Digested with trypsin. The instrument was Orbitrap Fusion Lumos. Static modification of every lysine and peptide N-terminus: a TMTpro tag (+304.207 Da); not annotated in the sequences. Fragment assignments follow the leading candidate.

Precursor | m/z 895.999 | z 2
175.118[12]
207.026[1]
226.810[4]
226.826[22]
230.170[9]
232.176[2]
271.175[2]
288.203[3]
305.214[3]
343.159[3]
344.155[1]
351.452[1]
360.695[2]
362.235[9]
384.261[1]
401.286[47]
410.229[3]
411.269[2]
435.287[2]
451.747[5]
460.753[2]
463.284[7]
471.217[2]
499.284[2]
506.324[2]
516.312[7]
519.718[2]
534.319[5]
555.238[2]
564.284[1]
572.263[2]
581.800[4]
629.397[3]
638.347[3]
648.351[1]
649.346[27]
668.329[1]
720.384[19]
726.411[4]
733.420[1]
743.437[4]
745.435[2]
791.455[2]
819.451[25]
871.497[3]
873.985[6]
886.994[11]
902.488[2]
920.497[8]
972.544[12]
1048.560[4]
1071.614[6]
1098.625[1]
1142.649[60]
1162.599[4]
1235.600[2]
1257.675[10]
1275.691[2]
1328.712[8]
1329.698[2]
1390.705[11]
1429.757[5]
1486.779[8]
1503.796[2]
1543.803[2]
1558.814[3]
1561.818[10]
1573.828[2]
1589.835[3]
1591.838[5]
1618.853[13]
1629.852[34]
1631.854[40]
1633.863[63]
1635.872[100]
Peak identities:
y1	175.118
y2	288.203
y3	401.286
y4	516.312
y5	629.397
y6	743.437
y7	871.497
y8	972.544
y9	1071.614
y10	1142.649
y11	1257.675
y12	1328.712
y13	1429.757
b1	362.235
b2	463.284
b3	534.319
b4	649.346
b5	720.384
b6	819.451
b7	920.497
b8	1048.560
b9	1162.599
b10	1275.691
b11	1390.705
b12	1503.796
y2-NH3	271.175
y3-NH3	384.261
y4-NH3	499.284
y6-NH3	726.411
b7-H2O	902.488
b12-NH3	1486.779
a2	435.287
a3	506.324
a6	791.455
precursor-H2O^2	886.994
internal NLD	343.159
internal TQN	344.155
internal QNLD	471.217
tag ion	305.214
ID: GTADAVTQNLDIIR [confident, 99%]
Modifications: only the fixed ones
Calculated monoisotopic mass: 1789.9859 Da
Intensity explained: 49%
Bond coverage: 13 of 13
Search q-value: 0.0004
Observed mass: 1789.983 Da
Order taken from the database: none